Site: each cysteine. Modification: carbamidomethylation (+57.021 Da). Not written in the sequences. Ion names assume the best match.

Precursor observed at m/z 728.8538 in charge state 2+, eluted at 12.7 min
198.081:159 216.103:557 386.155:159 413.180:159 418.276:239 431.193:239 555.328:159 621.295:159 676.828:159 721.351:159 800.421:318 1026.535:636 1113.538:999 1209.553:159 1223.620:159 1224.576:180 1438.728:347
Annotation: 555.328 y5, 800.421 y8, 1026.535 y10, 1113.538 y11, 431.193 b4, 1209.553 b12, 1223.620 y12-H2O, 1224.576 y12-NH3, 676.828 y13-NH3²⁺, 413.180 b4-H2O
Match: SQQSPEGTSHGLTK
Certainty: 0.90
Elemental formula: C59H97N19O24 | Precursor error: -1.6 ppm | Explained intensity: 64% | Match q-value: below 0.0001 | Protein's organism: Mus musculus

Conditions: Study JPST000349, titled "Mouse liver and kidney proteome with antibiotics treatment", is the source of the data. This sample is of Mus musculus origin. Proteolytic enzyme: trypsin. Measured on TripleTOF 5600.